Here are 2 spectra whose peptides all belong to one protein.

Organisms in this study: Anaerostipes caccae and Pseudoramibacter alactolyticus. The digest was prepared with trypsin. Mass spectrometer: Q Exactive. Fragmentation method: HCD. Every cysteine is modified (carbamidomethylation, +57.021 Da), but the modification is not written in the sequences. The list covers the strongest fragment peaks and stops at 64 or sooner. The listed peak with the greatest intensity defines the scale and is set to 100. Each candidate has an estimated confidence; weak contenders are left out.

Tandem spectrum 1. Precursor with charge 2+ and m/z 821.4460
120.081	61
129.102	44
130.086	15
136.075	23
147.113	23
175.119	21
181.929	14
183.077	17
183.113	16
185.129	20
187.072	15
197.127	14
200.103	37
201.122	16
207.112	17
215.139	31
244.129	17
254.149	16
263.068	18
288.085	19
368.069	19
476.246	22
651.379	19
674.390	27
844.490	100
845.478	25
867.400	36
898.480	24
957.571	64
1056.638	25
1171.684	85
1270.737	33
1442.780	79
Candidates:
1. AQGDVDVLGLVVSVDR (prob. 99%)
Labelled peaks:
ion	m/z
y1	175.12
b2-NH3	183.08
b2	200.10
y4	476.25
y6	674.39
y8	844.49
y9	957.57
y10	1056.64
y11	1171.68
y12	1270.74
y14	1442.78

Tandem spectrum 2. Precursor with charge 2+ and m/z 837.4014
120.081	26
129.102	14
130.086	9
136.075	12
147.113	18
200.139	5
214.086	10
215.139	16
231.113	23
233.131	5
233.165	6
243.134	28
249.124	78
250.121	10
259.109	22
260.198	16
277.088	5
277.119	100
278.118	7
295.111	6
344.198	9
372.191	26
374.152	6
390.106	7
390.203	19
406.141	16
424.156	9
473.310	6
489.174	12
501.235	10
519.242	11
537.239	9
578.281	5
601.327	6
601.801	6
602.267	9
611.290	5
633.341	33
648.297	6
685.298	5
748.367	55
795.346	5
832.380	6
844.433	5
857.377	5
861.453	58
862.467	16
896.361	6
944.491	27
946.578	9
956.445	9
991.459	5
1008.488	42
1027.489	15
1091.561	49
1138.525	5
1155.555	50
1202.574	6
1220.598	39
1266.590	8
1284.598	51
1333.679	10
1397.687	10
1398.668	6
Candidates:
1. EFIEFM(+15.99)IDCNVLK (prob. 99%)
Labelled peaks:
ion	m/z
immonium F	120.08
y1-H2O	129.10
y1-NH3	130.09
y1	147.11
internal-IE-CO	215.14
internal-IE	243.13
a2	249.12
b2-H2O	259.11
y2	260.20
b2	277.12
internal-FM(+15.99)	295.11
b3-H2O	372.19
internal-CNV	374.15
internal-DCN	390.11
b3	390.20
internal-EFM(+15.99)-H2O	406.14
internal-EFM(+15.99)	424.16
y4	473.31
internal-DCNV	489.17
b4-H2O	501.24
b4	519.24
internal-IEFM(+15.99)	537.24
y9^2	578.28
y5	633.34
b5-H2O	648.30
y6	748.37
b6-H2O	795.35
y7-NH3	844.43
y7	861.45
y8-CH4SO	944.49
y8-NH3	991.46
y8	1008.49
y9-CH4SO	1091.56
y9-NH3	1138.53
y9	1155.56
y10-CH4SO	1220.60
y10-H2O	1266.59
y10	1284.60
y11-CH4SO	1333.68
y11	1397.69

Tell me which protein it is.
Orotate phosphoribosyltransferase (pyrE, B0MGQ7, Anaerostipes caccae).

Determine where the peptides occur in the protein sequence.
EFIEFMIDCNVLK (8-20), AQGDVDVLGLVVSVDR (146-161).

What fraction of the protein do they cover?
13% coverage, from 29 of 225 residues.